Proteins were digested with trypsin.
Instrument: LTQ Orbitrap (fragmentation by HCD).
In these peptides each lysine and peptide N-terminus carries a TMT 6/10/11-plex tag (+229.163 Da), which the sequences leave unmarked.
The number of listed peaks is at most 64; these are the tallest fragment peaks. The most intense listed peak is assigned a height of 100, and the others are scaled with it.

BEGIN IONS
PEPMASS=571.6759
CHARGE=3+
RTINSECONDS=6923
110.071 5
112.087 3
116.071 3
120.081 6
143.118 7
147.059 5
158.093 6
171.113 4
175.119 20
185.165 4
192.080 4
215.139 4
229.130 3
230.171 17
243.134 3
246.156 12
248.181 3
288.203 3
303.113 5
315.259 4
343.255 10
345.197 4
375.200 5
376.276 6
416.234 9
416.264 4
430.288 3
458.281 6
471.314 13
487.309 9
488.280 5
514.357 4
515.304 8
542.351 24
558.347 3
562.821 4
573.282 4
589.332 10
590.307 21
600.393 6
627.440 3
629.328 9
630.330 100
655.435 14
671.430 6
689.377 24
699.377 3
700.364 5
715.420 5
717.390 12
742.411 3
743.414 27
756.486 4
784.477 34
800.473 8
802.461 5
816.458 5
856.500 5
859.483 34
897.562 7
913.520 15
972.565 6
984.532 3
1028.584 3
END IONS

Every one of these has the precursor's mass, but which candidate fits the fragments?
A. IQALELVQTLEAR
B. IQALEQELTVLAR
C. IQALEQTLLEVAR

Answer: A
Matching b and y ions: 13 for A, 7 for B and 7 for C.

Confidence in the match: secure, 99%
Fragment ions: b5 at 784.477; b3 at 542.351; y1 at 175.119; tag ion at 230.171; b4 at 655.435; b2 at 471.314; y6 at 717.390; y2 at 246.156; y5 at 589.332; b1 at 343.255; b6 at 897.562; y1-NH3 at 158.093; y3 at 375.200; y7 at 816.458; y4 at 488.280; y6-NH3 at 700.364; a5 at 756.486; a3 at 514.357; a1 at 315.259; y6-H2O at 699.377; a4 at 627.440; y2-NH3 at 229.130; imm. R-NH3 at 112.087